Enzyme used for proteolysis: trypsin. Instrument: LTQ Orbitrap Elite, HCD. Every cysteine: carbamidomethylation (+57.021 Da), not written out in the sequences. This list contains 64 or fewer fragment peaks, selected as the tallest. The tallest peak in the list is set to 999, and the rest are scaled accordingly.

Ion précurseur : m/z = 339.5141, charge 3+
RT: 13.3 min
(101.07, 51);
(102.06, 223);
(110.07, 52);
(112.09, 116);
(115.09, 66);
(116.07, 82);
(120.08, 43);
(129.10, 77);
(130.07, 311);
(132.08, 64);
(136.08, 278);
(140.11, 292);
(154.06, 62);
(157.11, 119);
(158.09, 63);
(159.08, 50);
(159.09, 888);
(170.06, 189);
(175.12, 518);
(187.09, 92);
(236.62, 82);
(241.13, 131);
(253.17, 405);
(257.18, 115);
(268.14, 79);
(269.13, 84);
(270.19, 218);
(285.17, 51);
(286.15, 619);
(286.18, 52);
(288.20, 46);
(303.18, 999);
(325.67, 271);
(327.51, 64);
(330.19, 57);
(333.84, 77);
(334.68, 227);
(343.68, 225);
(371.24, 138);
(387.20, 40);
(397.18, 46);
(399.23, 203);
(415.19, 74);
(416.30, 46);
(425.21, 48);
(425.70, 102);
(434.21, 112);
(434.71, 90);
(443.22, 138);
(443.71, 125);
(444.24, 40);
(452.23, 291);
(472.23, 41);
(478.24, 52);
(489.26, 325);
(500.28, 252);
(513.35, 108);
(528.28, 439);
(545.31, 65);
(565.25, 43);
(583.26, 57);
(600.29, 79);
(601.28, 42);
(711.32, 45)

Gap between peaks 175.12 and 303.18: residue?
The spacing comes out at 128.06. That corresponds to glutamine (Q), residue mass 128.06.

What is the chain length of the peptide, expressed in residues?
7 residues long.

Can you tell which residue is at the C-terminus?
Arginine (R)

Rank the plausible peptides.
LREEWQR
Match confidence: 0.99

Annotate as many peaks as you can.
| m/z | ion |
|---|---|
| 175.12 | y1 +R |
| 303.18 | y2 +Q |
| 489.26 | y3 +W |
| 452.23 | y6²⁺ +REE |
| 270.19 | b2 +LR |
| 399.23 | b3 +E |
| 528.28 | b4 +E |
| 157.11 | y1-H2O |
| 158.09 | y1-NH3 |
| 285.17 | y2-H2O |
| 286.15 | y2-NH3 |
| 472.23 | y3-NH3 |
| 236.62 | y3-NH3²⁺ |
| 600.29 | y4-H2O |
| 443.22 | y6-H2O²⁺ |
| 443.71 | y6-NH3²⁺ |
| 253.17 | b2-NH3 |
| 371.24 | a3 |
| 500.28 | a4 |
| 397.18 | int(REE-H2O) |
| 415.19 | int(REE) |
| 101.07 | Q immonium |
| 102.06 | E immonium |
| 112.09 | R-NH3 immonium |
| 159.09 | W immonium |

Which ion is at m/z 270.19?
The ion observed at m/z 270.19 is b2. It represents the first 2 residues (LR), charge 1+.